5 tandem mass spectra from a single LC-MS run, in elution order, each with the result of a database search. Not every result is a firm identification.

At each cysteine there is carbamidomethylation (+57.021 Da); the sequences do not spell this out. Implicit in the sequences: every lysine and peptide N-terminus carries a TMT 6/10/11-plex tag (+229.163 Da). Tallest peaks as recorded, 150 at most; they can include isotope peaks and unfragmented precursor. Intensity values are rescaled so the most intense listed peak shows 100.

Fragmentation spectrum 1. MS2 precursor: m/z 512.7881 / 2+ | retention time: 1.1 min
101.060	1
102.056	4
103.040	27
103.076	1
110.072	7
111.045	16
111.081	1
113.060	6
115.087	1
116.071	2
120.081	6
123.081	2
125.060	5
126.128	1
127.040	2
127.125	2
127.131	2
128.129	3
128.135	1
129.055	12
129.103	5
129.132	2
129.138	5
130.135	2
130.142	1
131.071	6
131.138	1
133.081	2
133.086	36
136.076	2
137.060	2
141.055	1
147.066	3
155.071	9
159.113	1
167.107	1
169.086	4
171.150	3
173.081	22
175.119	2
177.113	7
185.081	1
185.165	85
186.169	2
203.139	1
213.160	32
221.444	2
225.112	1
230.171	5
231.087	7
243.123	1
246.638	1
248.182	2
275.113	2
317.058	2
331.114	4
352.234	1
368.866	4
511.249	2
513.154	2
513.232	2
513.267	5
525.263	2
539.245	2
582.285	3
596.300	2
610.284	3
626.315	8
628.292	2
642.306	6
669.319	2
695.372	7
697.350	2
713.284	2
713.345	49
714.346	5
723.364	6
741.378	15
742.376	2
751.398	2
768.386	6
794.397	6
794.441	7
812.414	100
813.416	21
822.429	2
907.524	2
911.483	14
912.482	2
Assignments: none made
Interpretation: none found

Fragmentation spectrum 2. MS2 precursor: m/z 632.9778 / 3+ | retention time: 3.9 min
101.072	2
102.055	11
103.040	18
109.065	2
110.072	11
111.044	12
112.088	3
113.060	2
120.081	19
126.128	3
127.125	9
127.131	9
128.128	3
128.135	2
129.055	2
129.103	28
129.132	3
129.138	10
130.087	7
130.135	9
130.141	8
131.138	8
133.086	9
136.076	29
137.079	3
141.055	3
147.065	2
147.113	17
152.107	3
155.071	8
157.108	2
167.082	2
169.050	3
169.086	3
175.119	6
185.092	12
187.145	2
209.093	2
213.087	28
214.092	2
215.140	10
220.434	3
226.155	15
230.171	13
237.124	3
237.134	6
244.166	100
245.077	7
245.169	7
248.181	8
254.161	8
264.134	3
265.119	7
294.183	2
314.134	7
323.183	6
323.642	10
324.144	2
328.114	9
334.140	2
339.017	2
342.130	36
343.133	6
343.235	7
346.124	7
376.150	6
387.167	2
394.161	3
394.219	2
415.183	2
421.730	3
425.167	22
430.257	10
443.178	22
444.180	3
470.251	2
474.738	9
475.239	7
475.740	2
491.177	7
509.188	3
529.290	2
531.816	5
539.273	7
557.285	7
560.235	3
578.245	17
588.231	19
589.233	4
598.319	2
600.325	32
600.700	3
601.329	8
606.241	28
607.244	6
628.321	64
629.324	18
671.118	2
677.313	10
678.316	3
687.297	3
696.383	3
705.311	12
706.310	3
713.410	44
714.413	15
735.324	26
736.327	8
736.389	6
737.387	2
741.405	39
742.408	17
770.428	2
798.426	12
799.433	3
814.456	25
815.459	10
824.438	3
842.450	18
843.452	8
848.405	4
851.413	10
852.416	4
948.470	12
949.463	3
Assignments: none made
Interpretation: no reliable match

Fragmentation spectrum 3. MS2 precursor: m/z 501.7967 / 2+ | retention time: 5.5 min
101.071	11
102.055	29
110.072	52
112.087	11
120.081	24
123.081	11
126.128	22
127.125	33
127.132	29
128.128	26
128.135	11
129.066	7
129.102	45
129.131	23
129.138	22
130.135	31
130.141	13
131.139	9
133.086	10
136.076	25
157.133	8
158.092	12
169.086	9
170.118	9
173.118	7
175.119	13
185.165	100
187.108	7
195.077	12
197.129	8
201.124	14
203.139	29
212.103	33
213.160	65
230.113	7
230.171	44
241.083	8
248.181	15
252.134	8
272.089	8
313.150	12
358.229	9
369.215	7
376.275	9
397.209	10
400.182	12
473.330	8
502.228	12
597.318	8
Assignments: none made
Interpretation: unidentified

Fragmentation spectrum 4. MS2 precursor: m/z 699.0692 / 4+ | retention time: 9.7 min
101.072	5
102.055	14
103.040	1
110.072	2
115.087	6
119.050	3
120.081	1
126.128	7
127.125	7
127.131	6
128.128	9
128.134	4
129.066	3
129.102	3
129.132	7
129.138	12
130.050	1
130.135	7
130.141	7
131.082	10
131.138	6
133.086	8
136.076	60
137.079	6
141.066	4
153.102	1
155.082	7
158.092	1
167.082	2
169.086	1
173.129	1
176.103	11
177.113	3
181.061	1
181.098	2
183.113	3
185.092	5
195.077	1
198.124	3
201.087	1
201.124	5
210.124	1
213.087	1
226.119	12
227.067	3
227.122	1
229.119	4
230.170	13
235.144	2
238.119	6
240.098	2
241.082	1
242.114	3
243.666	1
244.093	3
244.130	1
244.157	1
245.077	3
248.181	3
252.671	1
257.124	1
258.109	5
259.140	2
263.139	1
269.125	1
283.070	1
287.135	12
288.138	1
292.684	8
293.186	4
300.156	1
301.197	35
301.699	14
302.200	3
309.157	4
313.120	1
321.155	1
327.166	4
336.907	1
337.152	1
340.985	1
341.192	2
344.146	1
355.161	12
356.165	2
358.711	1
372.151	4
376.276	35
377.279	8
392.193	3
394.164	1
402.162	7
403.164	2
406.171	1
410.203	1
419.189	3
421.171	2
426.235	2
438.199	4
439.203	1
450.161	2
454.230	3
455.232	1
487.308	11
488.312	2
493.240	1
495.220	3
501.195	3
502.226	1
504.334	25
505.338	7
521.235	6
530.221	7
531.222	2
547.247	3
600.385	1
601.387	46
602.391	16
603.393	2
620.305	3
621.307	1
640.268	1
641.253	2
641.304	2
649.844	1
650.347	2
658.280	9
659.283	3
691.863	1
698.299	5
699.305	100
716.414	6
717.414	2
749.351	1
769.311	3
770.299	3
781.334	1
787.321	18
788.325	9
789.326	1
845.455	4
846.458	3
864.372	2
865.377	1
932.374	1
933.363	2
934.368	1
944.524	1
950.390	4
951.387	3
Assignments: none made
Interpretation: no confident match

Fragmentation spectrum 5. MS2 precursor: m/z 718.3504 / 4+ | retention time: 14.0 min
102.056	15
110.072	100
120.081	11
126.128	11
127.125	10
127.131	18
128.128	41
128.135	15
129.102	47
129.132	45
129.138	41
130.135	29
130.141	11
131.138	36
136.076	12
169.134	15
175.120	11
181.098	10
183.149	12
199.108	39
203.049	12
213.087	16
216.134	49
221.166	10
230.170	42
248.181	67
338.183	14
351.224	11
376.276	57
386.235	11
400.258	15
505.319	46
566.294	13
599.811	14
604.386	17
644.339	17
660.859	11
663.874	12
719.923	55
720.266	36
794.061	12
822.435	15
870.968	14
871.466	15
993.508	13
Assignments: none made
Interpretation: not identified

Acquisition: This one is from Mus musculus. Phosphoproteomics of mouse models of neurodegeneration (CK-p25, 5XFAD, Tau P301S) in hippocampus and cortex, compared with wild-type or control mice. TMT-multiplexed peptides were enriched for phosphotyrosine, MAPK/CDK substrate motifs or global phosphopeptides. Conditions of this sample: method: TMT labelled, phosphopeptide enrichment, LC-MS/MS. Digestion protease: trypsin. Which fragmentation method? HCD.